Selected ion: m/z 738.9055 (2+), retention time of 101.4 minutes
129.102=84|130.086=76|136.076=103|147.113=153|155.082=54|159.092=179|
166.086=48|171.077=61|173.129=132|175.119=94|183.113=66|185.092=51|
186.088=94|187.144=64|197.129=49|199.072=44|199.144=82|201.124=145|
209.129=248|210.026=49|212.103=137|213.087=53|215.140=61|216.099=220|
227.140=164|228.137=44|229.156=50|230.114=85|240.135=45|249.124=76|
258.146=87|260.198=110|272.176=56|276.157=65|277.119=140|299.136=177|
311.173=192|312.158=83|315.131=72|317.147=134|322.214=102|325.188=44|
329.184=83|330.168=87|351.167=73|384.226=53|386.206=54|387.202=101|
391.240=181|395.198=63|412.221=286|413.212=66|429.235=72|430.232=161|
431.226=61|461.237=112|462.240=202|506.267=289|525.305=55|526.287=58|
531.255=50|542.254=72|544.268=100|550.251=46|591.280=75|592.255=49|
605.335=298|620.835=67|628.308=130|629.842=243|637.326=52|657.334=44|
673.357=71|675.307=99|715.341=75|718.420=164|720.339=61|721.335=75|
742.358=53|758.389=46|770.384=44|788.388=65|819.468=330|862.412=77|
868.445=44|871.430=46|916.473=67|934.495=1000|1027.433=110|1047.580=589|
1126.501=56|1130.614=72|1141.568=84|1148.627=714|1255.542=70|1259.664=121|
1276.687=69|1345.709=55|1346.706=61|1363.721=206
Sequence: ISQTIDTIVDMIK (99%)
Modified residues: none; Formula: C64H113N15O22S; Theoretical neutral mass: 1475.7905 Da; Precursor mass error: +4.0 ppm; Intensity explained: 61%; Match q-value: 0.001; From protein: Collagen alpha-1(VI) chain (COL6A1, P12109); Protein positions: 228-240; Taxon: Homo sapiens; Observed mass: 1475.796 Da; Peptide ends: one end was not made by the enzyme; Order not shown by the fragments: none
Peaks accounted for: 129.102 is y(1)-H2O, 130.086 is y(1)-NH3, 147.113 is y(1), 173.129 is a(2), 183.113 is b(2)-H2O, 187.144 is TI-CO internal, 197.129 is TI-H2O internal, 201.124 is b(2), 212.103 is QT-H2O internal, 215.140 is TI internal, 216.099 is SQ internal, 230.114 is QT internal, 260.198 is y(2), 299.136 is SQT-H2O internal, 311.173 is b(3)-H2O, 312.158 is b(3)-NH3, 317.147 is SQT internal, 329.184 is b(3), 330.168 is TID internal, 391.240 is y(3), 412.221 is b(4)-H2O, 429.235 is DTIV internal, 430.232 is b(4), 506.267 is y(4), 525.305 is b(5)-H2O, 526.287 is b(5)-NH3, 605.335 is y(5), 629.842 is y(11)-H2O++, 673.357 is y(12)-H2O++, 718.420 is y(6), 742.358 is b(7)-NH3, 819.468 is y(7), 934.495 is y(8), 1047.580 is y(9), 1130.614 is y(10)-H2O, 1148.627 is y(10), 1259.664 is y(11)-NH3, 1276.687 is y(11), 1345.709 is y(12)-H2O, 1346.706 is y(12)-H2O isotope, 1363.721 is y(12)

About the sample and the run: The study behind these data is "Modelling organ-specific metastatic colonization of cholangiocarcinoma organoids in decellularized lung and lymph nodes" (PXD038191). The sample is from Homo sapiens. Cleaved with trypsin. Mass spectrometer: Orbitrap Fusion Lumos. Fragmentation method: HCD.